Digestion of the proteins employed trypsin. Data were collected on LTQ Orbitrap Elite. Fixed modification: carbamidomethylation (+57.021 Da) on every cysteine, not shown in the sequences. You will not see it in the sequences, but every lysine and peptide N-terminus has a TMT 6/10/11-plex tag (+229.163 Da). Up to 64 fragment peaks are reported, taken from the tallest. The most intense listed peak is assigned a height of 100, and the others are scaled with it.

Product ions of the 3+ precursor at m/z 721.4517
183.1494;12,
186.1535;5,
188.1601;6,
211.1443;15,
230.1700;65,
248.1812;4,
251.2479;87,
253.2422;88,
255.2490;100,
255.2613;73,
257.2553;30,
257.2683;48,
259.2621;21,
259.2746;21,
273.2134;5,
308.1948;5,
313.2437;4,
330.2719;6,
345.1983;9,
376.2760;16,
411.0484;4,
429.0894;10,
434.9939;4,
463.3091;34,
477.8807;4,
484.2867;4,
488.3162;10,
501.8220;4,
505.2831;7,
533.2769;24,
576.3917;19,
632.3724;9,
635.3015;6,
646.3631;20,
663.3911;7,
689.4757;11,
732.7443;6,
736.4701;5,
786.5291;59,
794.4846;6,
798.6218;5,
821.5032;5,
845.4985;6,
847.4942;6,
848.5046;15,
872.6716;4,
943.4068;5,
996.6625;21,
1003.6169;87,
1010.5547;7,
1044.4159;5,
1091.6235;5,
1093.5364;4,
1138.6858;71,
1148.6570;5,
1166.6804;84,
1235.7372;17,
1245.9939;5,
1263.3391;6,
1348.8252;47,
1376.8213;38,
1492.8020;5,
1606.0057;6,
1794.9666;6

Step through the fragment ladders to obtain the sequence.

Charge 3+ and m/z 721.4517 put the neutral mass of the precursor at 2161.333 Da.

y series, C-terminal residue first, counted from water plus a proton (19.018):
y1 376.2760: +357.2582 = K(+229.16)
y2 463.3091: +87.0331 = S
y3 576.3917: +113.0826 = L/I
y4 689.4757: +113.0840 = L/I
y5 786.5291: +97.0534 = P
y7 996.6625: +210.1334 = a gap that fits L/I + P (order open)
MH+ exceeds the last y ion by 1165.68, corresponding to an unresolved gap

b series, reading in from the N-terminus, initial value a proton (1.007):
b1 345.1983: +344.1910 = D with the terminal +229.16
b3 533.2769: +188.0786 = a gap that fits G + M, or S + T (order open)
b4 646.3631: +113.0862 = L/I
b5 1003.6169: +357.2538 = K(+229.16)
b6 1166.6804: +163.0635 = Y
b8 1376.8213: +210.1409 = a gap that fits L/I + P (order open)

Together the steps give D[gap 188.0786]LKY[gap 210.1409]PLLSK, with each open stretch written as its mass. L stands for leucine or isoleucine, which have the same mass.

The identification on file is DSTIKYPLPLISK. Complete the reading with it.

Gap 188.0786 -> ST (188.080)
Gap 210.1409 -> PL (210.137)
Calculated mass 2161.333 Da; observed 2161.333 Da.

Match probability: 99%
Ion assignments: y_1 (376.28), y_2 (463.31), y_3 (576.39), y_4 (689.48), y_5 (786.53), y_7 (996.66), b_1 (345.20), b_3 (533.28), b_4 (646.36), b_5 (1003.62), b_6 (1166.68), b_7^2 (632.37), b_8 (1376.82), a_3 (505.28), a_6 (1138.69), a_8 (1348.83), PLP internal (308.19), cleaved tag (230.17)